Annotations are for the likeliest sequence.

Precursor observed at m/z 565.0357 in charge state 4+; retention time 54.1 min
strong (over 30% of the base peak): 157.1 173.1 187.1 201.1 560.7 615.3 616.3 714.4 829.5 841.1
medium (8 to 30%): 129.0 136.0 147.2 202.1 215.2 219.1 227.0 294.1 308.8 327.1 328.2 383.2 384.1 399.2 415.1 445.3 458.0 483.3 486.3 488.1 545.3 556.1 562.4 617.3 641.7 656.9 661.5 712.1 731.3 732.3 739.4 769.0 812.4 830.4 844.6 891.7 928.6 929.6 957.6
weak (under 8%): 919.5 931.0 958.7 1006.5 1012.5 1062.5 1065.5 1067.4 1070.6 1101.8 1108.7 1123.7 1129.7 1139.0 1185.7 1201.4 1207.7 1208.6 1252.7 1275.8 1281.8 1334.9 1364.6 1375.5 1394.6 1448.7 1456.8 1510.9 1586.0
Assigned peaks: 147.2 is y1 +K; 545.3 is y4 +LRE; 616.3 is y5 +A; 308.8 is y5 2+; 731.3 is y6 +D; 844.6 is y7 +L; 957.6 is y8 +L; 1070.6 is y9 +L; 1207.7 is y10 +H; 769.0 is y13 2+ +SQN; 841.1 is y15 2+ +GS; 891.7 is y16 2+ +T; 173.1 is b3 2+ +QTD; 129.0 is y1-H2O; 415.1 is y3-NH3; 714.4 is y6-NH3; 327.1 is b3-H2O; 328.2 is b3-NH3; 641.7 is b12-H2O 2+; 661.5 is y11 2+ or b18 3+; 812.4 is y14 2+ or b15-H2O 2+; 560.7 is p-H2O 4+; 617.3 is y5 iso1; 958.7 is y8 iso1; 1208.6 is y10 iso1
Candidate peptides:
* QTDMTGSSQNHLLLDALREK	0.99
PTMs: none
Elemental formula: C93H157N29O34S
Precursor mass error: -1.4 ppm
Backbone bonds with an ion: 12 of 19
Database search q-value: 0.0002
Protein match: Kinesin-like protein KIF21B (Kif21b, Q9QXL1)
Residues: 1065-1084
Organism: Mus musculus

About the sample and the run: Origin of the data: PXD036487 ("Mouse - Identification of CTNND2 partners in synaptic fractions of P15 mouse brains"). Sampled organism(s): Mus musculus. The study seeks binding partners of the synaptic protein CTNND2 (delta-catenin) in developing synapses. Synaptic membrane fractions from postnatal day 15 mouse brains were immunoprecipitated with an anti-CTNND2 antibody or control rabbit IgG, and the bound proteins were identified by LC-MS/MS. Sample conditions: strain: Swiss; material: brain synaptic membrane fraction; time: postnatal day 15. Proteins were digested with trypsin. Setup: Orbitrap Fusion, HCD. Low-resolution MS/MS; allow 0.5 m/z on fragment masses.